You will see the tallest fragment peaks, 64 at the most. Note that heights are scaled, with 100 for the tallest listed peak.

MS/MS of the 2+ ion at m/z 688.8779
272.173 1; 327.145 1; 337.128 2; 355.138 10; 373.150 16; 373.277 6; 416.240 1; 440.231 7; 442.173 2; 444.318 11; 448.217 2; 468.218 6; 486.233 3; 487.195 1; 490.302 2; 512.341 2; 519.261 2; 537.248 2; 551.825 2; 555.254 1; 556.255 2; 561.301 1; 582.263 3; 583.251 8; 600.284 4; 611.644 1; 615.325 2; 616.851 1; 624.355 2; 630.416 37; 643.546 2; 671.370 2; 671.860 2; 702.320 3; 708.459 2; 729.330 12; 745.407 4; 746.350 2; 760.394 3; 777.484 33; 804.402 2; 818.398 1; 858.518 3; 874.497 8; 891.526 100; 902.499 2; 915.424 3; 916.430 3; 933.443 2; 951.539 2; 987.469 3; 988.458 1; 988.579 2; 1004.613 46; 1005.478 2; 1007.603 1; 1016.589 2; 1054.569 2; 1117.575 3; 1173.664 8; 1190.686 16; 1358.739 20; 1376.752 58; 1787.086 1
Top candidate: EGWLNFK(cm)ALLK
Estimated confidence: leaning, 75%
Matched peaks:
373.277 → y3
444.318 → y4
630.416 → y5
777.484 → y6
891.526 → y7
1004.613 → y8
1190.686 → y9
624.355 → y10²⁺
373.150 → b3
486.233 → b4
600.284 → b5
933.443 → b7
1117.575 → b9
874.497 → y7-NH3
1173.664 → y9-NH3
355.138 → b3-H2O
468.218 → b4-H2O
582.263 → b5-H2O
583.251 → b5-NH3
729.330 → b6-H2O
915.424 → b7-H2O
916.430 → b7-NH3
987.469 → b8-NH3
1376.752 → precursor
448.217 → int. NFK(cm)
561.301 → int. LNFK(cm)

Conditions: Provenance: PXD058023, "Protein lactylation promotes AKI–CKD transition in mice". Sample organism: Mus musculus. Experimental condition: material: kidney. Proteolysis was carried out with trypsin. Instrument = timsTOF Pro. Fragment m/z values are singly charged equivalents where a charge could be assigned, and as recorded otherwise.